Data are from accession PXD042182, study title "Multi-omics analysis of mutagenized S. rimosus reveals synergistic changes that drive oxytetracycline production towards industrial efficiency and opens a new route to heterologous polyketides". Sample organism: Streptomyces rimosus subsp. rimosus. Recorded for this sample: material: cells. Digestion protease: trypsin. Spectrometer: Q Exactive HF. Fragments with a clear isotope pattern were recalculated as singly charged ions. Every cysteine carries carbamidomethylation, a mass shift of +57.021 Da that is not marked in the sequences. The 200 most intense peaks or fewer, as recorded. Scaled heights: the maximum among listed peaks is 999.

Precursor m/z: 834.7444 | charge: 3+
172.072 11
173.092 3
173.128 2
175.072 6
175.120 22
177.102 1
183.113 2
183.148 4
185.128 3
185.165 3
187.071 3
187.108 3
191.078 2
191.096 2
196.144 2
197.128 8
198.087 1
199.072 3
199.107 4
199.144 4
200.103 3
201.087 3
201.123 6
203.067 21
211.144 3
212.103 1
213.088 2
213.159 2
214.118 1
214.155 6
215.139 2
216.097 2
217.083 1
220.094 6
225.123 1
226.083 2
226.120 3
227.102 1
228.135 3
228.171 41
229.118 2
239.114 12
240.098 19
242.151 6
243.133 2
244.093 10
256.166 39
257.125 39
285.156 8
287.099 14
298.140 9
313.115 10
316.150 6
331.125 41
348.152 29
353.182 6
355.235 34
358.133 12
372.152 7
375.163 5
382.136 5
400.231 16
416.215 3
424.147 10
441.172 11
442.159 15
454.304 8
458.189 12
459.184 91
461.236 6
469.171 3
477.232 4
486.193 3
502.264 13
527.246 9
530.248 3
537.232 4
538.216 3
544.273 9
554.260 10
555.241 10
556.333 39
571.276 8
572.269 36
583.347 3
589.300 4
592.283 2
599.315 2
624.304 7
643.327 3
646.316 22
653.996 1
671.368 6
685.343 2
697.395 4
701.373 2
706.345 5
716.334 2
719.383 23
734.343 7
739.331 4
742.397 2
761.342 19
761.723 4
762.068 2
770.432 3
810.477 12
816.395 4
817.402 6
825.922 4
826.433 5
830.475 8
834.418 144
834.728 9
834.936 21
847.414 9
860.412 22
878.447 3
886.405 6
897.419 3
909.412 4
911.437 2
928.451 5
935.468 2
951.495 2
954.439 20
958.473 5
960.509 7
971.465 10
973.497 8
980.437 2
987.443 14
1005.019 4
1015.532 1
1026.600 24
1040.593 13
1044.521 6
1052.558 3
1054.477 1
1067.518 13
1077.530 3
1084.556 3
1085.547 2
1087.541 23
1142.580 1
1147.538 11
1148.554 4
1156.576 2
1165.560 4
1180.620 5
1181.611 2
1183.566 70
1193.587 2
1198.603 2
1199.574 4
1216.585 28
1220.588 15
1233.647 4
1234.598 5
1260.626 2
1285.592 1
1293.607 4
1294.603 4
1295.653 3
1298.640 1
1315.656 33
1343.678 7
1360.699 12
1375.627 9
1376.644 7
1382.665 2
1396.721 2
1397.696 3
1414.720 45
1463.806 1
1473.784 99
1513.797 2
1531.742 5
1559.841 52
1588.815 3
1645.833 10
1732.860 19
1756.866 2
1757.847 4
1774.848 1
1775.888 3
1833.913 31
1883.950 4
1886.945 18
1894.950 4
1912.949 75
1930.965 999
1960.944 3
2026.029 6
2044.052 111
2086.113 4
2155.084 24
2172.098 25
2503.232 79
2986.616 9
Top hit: SDQQIPTSGDIYLIGGGEDRPQR [0.99]
Modified residues: none; Theoretical neutral mass: 2501.2146 Da; Precursor error: -1.3 ppm; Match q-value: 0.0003; Protein's organism: Streptomyces rimosus; Order taken from the database: S1-D2, S8-D10, Y12-L13, G15-D19, P21-Q22
Peak assignments:
175.120 → y1
400.231 → y3
556.333 → y4
971.465 → y9
1084.556 → y10
1360.699 → y12
1473.784 → y13
1732.860 → y16
1833.913 → y17
1930.965 → y18
2044.052 → y19
2172.098 → y20
203.067 → b2
331.125 → b3
459.184 → b4
572.269 → b5
897.419 → y8-NH3
954.439 → y9-NH3
477.232 → y9-H2O++
1067.518 → y10-NH3
1343.678 → y12-NH3
1912.949 → y18-H2O
2026.029 → y19-H2O
2155.084 → y20-NH3
313.115 → b3-H2O
441.172 → b4-H2O
442.159 → b4-NH3
554.260 → b5-H2O
555.241 → b5-NH3
175.072 → a2
544.273 → a5
172.072 → int. GGG
183.148 → int. IP-CO
187.071 → int. GE
199.107 → int. PT
201.123 → int. DI-CO
211.144 → int. IP
214.155 → int. QI-CO
216.097 → int. DQ-CO
226.120 → int. PQ
228.135 → int. IGG
229.118 → int. DI
242.151 → int. QI
244.093 → int. DQ
257.125 → int. QQ
285.156 → int. IGGG
372.152 → int. DQQ
458.189 → int. PTSGD
571.276 → int. PTSGDI